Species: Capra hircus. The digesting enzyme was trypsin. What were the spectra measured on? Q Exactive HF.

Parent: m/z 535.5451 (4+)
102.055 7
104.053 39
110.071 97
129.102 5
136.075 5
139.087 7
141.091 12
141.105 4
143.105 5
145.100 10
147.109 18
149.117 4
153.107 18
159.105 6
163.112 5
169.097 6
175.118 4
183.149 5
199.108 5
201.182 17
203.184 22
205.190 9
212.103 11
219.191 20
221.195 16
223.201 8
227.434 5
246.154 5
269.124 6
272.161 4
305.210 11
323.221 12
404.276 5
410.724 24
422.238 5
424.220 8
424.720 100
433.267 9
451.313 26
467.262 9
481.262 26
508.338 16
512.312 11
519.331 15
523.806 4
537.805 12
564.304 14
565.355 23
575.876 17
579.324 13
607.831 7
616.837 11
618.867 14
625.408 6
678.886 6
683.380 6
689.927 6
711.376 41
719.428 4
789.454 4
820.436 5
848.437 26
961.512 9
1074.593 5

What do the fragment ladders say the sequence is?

Precursor m/z 535.5451 at 4+ works out to 2138.151 Da neutral mass.

Stepping through the y ions from the C-terminus, beginning from water plus a proton (19.018):
y1 451.313: +432.295 = K(+304.21)
y2 508.338: +57.025 = G
y3 565.355: +57.017 = G
The last y ion falls 1573.80 short of MH+, which corresponds to a gap (residues unknown)

b series, N-terminal end first, starting from the mass of a proton (1.007):
b1 433.267: +432.260 = Q with the terminal +304.21
b2 564.304: +131.037 = M
b3 711.376: +147.072 = F
b4 848.437: +137.061 = H
b5 961.512: +113.075 = L/I
b6 1074.593: +113.081 = L/I

From b 1074.593, y 565.355 and the neutral mass: 500.22 = a gap (residues unknown)

So far the sequence reads [iTRAQ8plex]-QMFHLL(500.22 Da)GGK[iTRAQ8plex], with masses in place of the unread parts. Any L could be I.

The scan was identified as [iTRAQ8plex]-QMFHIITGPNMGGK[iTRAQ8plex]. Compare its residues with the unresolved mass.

TGPNM accounts for the 500.22 gap (calc. 500.205).
Whole peptide: calculated 2138.159 Da, measured 2138.151.

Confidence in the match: 0.99
Annotation: Imm-M at 104.053, Imm-H at 110.071, internal PN at 212.103, y2-NH3^2+ at 246.154, internal GPN at 269.124, tag ion at 305.210, b4^2+ at 424.720, b1 at 433.267, y1 at 451.313, b5^2+ at 481.262, y2 at 508.338, b6^2+ at 537.805, b2 at 564.304, y3 at 565.355, b7-H2O^2+ at 579.324, b8-H2O^2+ at 607.831, b8^2+ at 616.837, a3 at 683.380, b3 at 711.376, a4 at 820.436, b4 at 848.437, b5 at 961.512, b6 at 1074.593